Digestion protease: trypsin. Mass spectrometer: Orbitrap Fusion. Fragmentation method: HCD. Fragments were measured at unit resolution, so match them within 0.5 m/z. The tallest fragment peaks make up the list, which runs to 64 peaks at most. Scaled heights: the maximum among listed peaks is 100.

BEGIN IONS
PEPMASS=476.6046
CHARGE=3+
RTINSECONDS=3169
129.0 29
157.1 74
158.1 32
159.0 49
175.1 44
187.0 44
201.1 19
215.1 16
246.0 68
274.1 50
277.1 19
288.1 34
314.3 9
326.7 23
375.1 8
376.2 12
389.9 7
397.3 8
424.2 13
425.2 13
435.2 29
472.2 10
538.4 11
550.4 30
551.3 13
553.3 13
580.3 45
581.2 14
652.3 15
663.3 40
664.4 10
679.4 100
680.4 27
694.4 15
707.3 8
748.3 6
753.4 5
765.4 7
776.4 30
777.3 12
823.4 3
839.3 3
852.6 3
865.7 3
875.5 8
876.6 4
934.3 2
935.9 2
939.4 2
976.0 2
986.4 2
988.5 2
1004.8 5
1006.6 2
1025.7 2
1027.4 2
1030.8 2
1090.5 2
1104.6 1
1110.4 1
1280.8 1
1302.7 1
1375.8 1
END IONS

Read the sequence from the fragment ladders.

At charge 3+, a precursor m/z of 476.6046 gives a neutral mass of 1426.792 Da.

With water plus a proton (19.018) as the starting point, the y ladder from the C-terminus reads:
y1 175.1: +156.1 = R
y2 288.1: +113.0 = L/I
y3 435.2: +147.1 = F
y4 550.4: +115.2 = D
y5 663.3: +112.9 = L/I
y6 776.4: +113.1 = L/I
y7 875.5: +99.1 = V
End of the y ladder to MH+: 552.3 = a gap, left open

b ions read from the N-terminal end; the starting point is a proton (1.007):
b? 424.2: +423.2 = a gap, left open
b? 553.3: +129.1 = E
b? 652.3: +99.0 = V
b? 765.4: +113.1 = L/I

What the steps support is {423.2}EVLLDFLR; they leave the rest open. Read L as L or I.

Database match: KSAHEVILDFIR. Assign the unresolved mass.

KSAH accounts for the 423.2 gap (calc. 423.223).
Peptide mass: 1426.793 Da (calculated).

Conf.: firm, 99%
Matched peaks: 157.1 (y1-H2O) | 175.1 (y1) | 277.1 (b5^2+) | 288.1 (y2) | 326.7 (b6^2+) | 424.2 (b4) | 435.2 (y3) | 550.4 (y4) | 551.3 (y4 isotope) | 553.3 (b5) | 652.3 (b6) | 663.3 (y5) | 664.4 (y5 isotope) | 748.3 (b7-NH3) | 765.4 (b7) | 776.4 (y6) | 777.3 (y6 isotope) | 875.5 (y7) | 876.6 (y7 isotope)